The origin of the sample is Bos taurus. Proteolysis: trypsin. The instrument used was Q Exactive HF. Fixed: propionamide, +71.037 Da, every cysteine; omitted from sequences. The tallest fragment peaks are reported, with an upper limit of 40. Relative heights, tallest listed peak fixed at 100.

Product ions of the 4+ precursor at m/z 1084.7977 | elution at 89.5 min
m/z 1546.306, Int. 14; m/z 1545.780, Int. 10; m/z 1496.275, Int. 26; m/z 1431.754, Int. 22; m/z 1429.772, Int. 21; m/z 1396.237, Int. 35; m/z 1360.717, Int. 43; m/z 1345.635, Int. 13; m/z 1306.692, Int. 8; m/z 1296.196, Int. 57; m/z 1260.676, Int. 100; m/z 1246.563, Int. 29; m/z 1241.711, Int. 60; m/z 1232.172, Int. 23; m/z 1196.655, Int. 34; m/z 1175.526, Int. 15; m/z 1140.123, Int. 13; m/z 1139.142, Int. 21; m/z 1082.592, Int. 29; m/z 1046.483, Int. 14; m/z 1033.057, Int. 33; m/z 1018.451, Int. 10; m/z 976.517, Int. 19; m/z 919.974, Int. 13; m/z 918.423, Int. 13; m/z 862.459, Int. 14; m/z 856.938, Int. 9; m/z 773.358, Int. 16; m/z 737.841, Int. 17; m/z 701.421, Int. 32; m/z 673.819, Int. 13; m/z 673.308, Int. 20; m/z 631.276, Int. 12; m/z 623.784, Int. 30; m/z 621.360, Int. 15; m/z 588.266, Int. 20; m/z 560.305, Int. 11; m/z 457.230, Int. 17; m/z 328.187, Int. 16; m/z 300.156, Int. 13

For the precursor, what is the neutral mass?
Evaluating 4 × (m/z − 1.00728) gives 4335.162 Da.

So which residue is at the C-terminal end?
Lysine (K).

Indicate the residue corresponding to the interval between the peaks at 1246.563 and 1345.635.
The gap equals 99.072 and corresponds to valine (V), which has a residue mass of 99.068.

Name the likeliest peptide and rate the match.
#1 VEVECSSLQEAVEAAEAGADLVLLDNFRPEELHPTAATLK, confident

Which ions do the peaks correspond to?
internal EAV at 300.156 | b3 at 328.187 | b4 at 457.230 | b5 at 631.276 | y7 at 701.421 | y15 2+ at 862.459 | b8 at 918.423 | y16 2+ at 919.974 | y17 2+ at 976.517 | y18 2+ at 1033.057 | b9 at 1046.483 | y19 2+ at 1082.592 | y20 2+ at 1139.142 | b10 at 1175.526 | y21 2+ at 1196.655 | y22 2+ at 1232.172 | b11 at 1246.563 | y23 2+ at 1260.676 | y24 2+ at 1296.196 | y12 at 1306.692 | b12 at 1345.635 | y25 2+ at 1360.717 | y26 2+ at 1396.237 | y27 2+ at 1431.754 | y28 2+ at 1496.275

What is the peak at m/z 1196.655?
m/z 1196.655 represents y21 2+, namely the last 21 residues (DLVLLDNFRPEELHPTAATLK), charge 2+.

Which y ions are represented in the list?
y7, y12, y15, y16, y17, y18, y19, y20, y21, y22, y23, y24, y25, y26, y27 and y28.

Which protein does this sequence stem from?
Nicotinate-nucleotide pyrophosphorylase [carboxylating] (QPRT, Q3T063), residues 198 to 237.